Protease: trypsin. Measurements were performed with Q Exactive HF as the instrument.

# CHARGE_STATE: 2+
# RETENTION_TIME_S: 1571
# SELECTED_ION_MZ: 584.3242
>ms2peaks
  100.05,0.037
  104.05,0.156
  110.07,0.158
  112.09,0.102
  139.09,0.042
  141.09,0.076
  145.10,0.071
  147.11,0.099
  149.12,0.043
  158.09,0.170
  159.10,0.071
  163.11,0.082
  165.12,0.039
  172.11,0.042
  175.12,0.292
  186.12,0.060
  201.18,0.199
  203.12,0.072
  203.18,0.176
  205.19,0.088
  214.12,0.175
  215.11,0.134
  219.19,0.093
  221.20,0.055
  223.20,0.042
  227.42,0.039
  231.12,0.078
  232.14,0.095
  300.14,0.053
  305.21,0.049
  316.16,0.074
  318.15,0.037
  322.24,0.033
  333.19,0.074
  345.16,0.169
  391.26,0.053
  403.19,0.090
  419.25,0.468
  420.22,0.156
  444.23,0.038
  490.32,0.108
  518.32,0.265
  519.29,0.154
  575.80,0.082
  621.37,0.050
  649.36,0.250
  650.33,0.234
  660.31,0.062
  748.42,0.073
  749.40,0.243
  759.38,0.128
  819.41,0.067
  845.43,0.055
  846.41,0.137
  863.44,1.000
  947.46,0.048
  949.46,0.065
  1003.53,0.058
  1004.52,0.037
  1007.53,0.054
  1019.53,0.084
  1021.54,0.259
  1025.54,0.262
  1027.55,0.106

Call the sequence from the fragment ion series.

The 2+ precursor at m/z 584.3242 corresponds to a neutral mass of 1166.634 Da.

Reading the y ions from the C-terminus, with water plus a proton (19.018) as the start:
y1 175.12: +156.10 = R
y2 232.14: +57.02 = G
y3 333.19: +101.05 = T
y4 420.22: +87.03 = S
y5 519.29: +99.07 = V
y6 650.33: +131.04 = M
y7 749.40: +99.07 = V
Going from the last y ion to the whole peptide (MH+): 418.24 = N with the terminal +304.21

Beginning at a proton (1.007), read the b ions from the N-terminus:
b1 419.25: +418.24 = N with the terminal +304.21
b2 518.32: +99.07 = V
b3 649.36: +131.04 = M

Assigned peptide [iTRAQ8plex]-NVMVSTGR, theoretical mass 1166.638 Da.

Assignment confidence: 99%
Peak labels: 104.05 -> M immonium, 112.09 -> R-NH3 immonium, 158.09 -> y1-NH3, 175.12 -> y1, 203.12 -> int. VM-CO, 215.11 -> y2-NH3, 231.12 -> int. VM, 232.14 -> y2, 300.14 -> int. MVS-H2O, 316.16 -> y3-NH3, 318.15 -> int. MVS, 333.19 -> y3, 391.26 -> a1, 403.19 -> y4-NH3, 419.25 -> b1, 420.22 -> y4, 490.32 -> a2, 518.32 -> b2, 519.29 -> y5, 575.80 -> precursor-NH3++, 621.37 -> a3, 649.36 -> b3, 650.33 -> y6, 749.40 -> y7